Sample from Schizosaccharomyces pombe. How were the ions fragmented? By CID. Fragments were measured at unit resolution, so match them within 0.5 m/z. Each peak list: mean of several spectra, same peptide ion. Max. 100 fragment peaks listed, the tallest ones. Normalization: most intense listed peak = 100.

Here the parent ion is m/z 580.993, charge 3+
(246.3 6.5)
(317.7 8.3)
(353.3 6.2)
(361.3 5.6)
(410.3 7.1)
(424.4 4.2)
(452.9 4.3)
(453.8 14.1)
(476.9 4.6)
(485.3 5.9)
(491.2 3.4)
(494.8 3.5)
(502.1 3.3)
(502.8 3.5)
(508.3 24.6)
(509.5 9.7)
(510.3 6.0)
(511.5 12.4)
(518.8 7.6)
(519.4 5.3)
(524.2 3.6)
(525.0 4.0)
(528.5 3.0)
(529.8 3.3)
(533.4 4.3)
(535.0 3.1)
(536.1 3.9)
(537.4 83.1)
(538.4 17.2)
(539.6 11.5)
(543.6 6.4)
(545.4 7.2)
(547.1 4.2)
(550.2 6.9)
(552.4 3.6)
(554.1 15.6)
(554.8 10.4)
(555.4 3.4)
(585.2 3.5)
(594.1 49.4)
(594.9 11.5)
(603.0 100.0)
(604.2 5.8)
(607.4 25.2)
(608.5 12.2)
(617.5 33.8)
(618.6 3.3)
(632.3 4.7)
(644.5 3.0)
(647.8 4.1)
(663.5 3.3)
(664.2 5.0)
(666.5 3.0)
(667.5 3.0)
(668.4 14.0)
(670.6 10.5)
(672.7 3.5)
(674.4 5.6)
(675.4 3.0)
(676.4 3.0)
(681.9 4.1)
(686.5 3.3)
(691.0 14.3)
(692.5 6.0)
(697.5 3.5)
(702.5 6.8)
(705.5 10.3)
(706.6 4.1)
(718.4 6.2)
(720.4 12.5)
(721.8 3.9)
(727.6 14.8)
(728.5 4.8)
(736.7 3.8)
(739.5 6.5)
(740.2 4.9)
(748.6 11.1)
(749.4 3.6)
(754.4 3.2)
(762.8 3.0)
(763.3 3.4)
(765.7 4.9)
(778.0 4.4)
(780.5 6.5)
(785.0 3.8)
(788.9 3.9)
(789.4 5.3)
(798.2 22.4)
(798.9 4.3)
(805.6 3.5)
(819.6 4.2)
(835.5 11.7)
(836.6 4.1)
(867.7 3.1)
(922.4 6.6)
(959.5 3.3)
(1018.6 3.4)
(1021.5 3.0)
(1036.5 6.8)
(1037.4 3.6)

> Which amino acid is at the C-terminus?
Lysine [K].

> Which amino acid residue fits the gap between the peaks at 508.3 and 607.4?
Measured gap 99.1 versus residue mass 99.1: a match to valine (V).

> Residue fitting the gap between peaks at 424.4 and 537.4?
For a gap of 113.0, the match is leucine or isoleucine (L/I), with residue mass 113.1.

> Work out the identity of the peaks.
246.3 [y2 +VK] | 508.3 [y4 +FD] | 607.4 [y5 +V] | 720.4 [y6 +L] | 835.5 [y7 +D] | 1036.5 [y9 +NS] | 603.0 [y11++ +PA] | 424.4 [b4] | 537.4 [b5 +I] | 317.7 [b6++ +P] | 705.5 [b7 +A] | 819.6 [b8 +N] | 453.8 [b9++ +S] | 1021.5 [b10 +D] | 511.5 [b10++] | 617.5 [b12++ +LV] | 691.0 [b13++ +F] | 748.6 [b14++ +D] | 798.2 [b15++ +V] | 702.5 [y6-H2O] | 594.1 [y11-H2O++] | 727.6 [y14-H2O++] | 538.4 [b5 isotope] | 608.5 [y5 isotope] | 706.6 [b7 isotope] | 836.6 [y7 isotope] | 1037.4 [y9 isotope]

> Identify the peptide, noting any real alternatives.
1. RLPGIPANSDLVFDVK, 99%